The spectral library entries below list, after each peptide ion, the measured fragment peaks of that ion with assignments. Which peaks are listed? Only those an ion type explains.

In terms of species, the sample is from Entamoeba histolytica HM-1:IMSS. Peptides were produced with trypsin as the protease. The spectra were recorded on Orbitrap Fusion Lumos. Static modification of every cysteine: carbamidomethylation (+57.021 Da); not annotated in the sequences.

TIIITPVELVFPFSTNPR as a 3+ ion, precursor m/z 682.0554
175.120	42	y1
187.144	459	a2
215.139	346	b2
217.134	94	internal FP-CO
245.129	97	internal FP
272.172	79	y2
326.170	156	internal PVE
328.223	109	b3
400.707	43	y7-H2O^2
409.712	274	y7^2
411.260	48	internal ITPV
427.218	74	internal TPVE
439.255	217	internal PVEL
441.307	40	b4
487.266	66	y4
524.346	51	b5-H2O
538.325	69	internal PVELV
574.294	194	y5
721.366	224	y6
818.414	999	y7
867.517	141	b8
965.484	405	y8
1064.557	121	y9
1306.674	78	y11
Probability: 99%

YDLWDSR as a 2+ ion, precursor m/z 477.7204
112.087	28	R-NH3 immonium
136.076	999	Y immonium
158.092	50	y1-NH3
159.092	84	W immonium
175.119	139	y1
245.125	28	y2-NH3
251.103	212	a2
262.151	519	y2
279.097	238	b2
360.151	26	y3-NH3
377.178	162	y3
563.257	291	y4
676.340	373	y5
773.355	29	y6-H2O
791.367	341	y6
Probability: 99%

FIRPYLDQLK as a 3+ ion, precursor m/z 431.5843
136.076	256	Y immonium
147.113	592	y1
209.135	95	b3^2
233.165	516	a2
260.197	276	y2
357.177	94	internal LDQ
370.246	129	y3-H2O
371.228	193	y3-NH3
388.256	142	y3
417.261	178	b3
503.282	432	y4
508.285	82	y8-NH3^2
516.795	719	y8^2
530.310	98	internal IRPY
573.337	999	y9^2
616.365	204	y5
649.381	244	a5
677.376	478	b5
876.482	156	y7
Probability: 99%

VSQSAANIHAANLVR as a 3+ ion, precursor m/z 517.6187
158.093	60	y1-NH3
159.076	106	internal SA
159.113	326	a2
175.119	315	y1
186.087	129	internal AN
187.108	192	b2
198.087	76	internal SQ-H2O
216.098	296	internal SQ
230.114	54	internal SAA
257.124	74	internal AAN
285.120	79	internal SQS-H2O
297.156	83	b3-H2O
303.129	52	internal SQS
344.157	123	internal SAAN
390.728	342	y7^2
447.270	100	y8^2
501.314	110	y4
504.291	184	y9^2
539.809	261	y10^2
572.352	347	y5
575.329	233	y11^2
609.837	49	y12-H2O^2
610.331	106	y12-NH3^2
618.844	441	y12^2
643.388	760	y6
673.870	109	y13-H2O^2
674.362	297	y13-NH3^2
717.878	92	y14-NH3^2
726.389	167	y14^2
780.447	999	y7
893.531	234	y8
1007.573	254	y9
1078.610	188	y10
1149.648	78	y11
1236.679	127	y12
Probability: 99%